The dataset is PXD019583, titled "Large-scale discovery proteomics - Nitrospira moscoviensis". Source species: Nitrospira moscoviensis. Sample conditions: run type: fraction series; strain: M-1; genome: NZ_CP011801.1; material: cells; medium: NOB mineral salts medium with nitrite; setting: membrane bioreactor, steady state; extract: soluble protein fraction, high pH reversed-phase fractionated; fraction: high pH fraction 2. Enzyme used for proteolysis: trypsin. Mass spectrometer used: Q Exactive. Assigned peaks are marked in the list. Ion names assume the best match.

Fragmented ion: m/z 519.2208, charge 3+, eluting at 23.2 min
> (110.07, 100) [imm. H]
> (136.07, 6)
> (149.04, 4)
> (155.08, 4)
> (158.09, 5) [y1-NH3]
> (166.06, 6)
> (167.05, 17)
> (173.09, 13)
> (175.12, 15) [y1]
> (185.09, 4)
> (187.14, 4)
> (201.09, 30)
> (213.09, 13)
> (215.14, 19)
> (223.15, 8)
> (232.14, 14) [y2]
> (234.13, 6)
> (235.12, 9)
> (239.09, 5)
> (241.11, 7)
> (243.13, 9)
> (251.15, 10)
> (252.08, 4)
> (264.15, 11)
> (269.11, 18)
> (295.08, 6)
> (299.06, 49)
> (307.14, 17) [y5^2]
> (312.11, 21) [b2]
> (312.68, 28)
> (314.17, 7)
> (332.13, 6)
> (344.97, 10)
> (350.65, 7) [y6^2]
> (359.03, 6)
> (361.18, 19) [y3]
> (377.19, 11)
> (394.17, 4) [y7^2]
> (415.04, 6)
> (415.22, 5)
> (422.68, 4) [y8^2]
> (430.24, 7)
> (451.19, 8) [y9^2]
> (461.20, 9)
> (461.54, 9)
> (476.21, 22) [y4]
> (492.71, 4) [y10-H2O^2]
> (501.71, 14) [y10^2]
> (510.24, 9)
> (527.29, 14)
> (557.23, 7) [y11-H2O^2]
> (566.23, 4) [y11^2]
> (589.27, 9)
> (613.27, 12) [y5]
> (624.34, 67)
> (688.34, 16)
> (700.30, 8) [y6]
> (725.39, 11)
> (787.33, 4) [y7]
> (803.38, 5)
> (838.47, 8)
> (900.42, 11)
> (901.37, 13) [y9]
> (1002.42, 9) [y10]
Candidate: [Carbamyl]-MHLETGGSSHDEGR (prob. 85%); anything else (prob. 15%)
Mods: carbamylation on the N-terminus
Theoretical neutral mass: 1554.6481 Da
Precursor error: -4.8 ppm
Explained intensity: 37%
Backbone bonds with an ion: 12 of 13
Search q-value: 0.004
Taxon: Nitrospira moscoviensis
Measured neutral mass: 1554.641 Da